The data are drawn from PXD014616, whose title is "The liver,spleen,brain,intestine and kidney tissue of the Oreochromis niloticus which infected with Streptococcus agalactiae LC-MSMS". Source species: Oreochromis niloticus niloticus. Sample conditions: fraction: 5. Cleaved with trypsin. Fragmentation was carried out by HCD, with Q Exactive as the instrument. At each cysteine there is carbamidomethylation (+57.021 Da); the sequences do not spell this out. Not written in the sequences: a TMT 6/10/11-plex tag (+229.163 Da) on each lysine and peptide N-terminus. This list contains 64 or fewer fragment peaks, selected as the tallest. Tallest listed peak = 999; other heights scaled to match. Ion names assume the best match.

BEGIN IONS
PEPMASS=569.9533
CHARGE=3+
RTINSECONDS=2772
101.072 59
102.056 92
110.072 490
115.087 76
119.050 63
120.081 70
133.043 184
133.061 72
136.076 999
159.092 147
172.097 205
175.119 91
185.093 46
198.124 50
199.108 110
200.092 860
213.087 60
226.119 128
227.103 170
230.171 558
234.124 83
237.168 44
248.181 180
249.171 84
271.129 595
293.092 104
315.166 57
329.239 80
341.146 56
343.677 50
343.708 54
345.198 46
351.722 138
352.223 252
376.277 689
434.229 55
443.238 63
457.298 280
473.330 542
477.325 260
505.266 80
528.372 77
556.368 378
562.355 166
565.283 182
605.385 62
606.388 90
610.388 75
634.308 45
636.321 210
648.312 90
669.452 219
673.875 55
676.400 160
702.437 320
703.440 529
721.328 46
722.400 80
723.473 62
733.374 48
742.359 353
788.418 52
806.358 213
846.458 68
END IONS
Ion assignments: y(1) = 376.277, whole tag = 230.171, b(6)-CH4SO = 742.359, b(6) = 806.358, y(2) = 562.355, y(3) = 676.400, imm. W = 159.092, imm. E = 102.056, b(3) = 505.266, y(5)-NH3 2+ = 443.238, b(2) = 434.229, y(4)-NH3 = 788.418, b(4) = 634.308
Top hit: M(ox)GAEGDPENWK
P(correct): 90%
Elemental formula: C68[13C]8H116N16[15N]2O24S; Theoretical neutral mass: 1706.8340 Da; Precursor mass error: +2.4 ppm; Intensity explained: 22%; Bonds covered: 7 of 10; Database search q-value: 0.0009; Neutral mass: 1706.838 Da